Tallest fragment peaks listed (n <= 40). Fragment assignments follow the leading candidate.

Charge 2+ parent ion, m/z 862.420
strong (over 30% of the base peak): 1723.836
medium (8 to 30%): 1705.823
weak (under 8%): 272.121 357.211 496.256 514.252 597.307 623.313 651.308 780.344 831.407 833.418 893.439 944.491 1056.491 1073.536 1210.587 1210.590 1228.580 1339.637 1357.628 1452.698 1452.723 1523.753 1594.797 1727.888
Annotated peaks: 1723.836 prec; 1210.587 b11-H2O; 1523.753 y13; 1210.590 y10; 651.308 b6; 1228.580 b11; 780.344 b7; 1073.536 y9; 1339.637 y11; 597.307 y5; 514.252 b5; 1357.628 b12-H2O; 944.491 y8; 831.407 y7; 496.256 y4; 1056.491 b9; 272.121 b3; 893.439 b8; 1452.723 y12; 623.313 a6; 1594.797 y14
Peptide call: EAALEHEIYATFMAK
Probability correct: 99%
Calculated monoisotopic mass: 1722.8287 Da | Matched intensity: 86% | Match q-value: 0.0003 | Source protein: Glutamine synthetase (glnA2, A0A0H3CCS6) | Protein positions: 251-265 | Protein's organism: Caulobacter vibrioides | Residues whose order the peaks leave open: F12-K15

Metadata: Species of origin: Caulobacter vibrioides NA1000. Sample details: strain: NA1000; material: whole cells. Proteins were proteolysed with trypsin. Instrument used: timsTOF Pro.